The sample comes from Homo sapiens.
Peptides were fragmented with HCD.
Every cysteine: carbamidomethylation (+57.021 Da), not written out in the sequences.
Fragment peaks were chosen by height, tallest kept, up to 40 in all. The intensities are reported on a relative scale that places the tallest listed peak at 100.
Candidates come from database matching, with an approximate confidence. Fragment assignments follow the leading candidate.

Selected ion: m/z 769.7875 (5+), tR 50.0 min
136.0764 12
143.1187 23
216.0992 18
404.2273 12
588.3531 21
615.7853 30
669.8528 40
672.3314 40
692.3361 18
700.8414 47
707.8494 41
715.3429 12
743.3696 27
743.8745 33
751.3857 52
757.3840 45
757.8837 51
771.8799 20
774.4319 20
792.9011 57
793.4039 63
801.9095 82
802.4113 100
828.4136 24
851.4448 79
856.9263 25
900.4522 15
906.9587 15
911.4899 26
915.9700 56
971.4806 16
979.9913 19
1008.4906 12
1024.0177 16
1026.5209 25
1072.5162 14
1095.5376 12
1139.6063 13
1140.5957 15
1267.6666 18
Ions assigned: {"y(3) +TQR": 404.23, "y(5) +AL": 588.35, "y(6) +W": 774.43, "y(7) +H": 911.49, "y(9) +LD": 1139.61, "y(10) +Q": 1267.67, "y(11)^2 +A": 669.85, "y(12)^2 +Y": 751.39, "y(13)^2 +T": 801.91, "y(14)^2 +V": 851.44, "y(15)^2 +E": 915.97, "y(16)^2 +Q": 979.99, "y(19)^2 +GSS": 1095.54, "b(9)": 1026.52, "b(13)^2": 700.84, "b(14)^2 +L": 757.38, "b(15)^2 +A": 792.90, "b(16)^2 +A": 828.41, "b(17)^2 +G": 856.93, "b(18)^2 +S": 900.45, "b(20)^3 +SQ": 672.33, "b(21)^2 +E": 1072.52, "b(21)^3": 715.34, "y(13)-NH3^2": 793.40, "y(15)-H2O^2": 906.96, "y(16)-NH3^2": 971.48, "a(2)": 143.12, "int SQ": 216.10, "Y immonium": 136.08, "b(14)^2+i": 757.88, "y(13)^2+i": 802.41}
Matches: {"GLPEKDRETDTSALAAGSSQEVTYAQLDHWALTQR": "firm"}
Modifications: none
Monoisotopic mass: 3843.8664 Da
Cleavages seen: 19 of 34
Protein match: Leukocyte-associated immunoglobulin-like receptor 1 (LAIR1, Q6GTX8)
Residues: 228-262
Species: Homo sapiens
Stretches of unproven order: G1-T9, D10-A13, L27-D28, A31-L32, T33-R35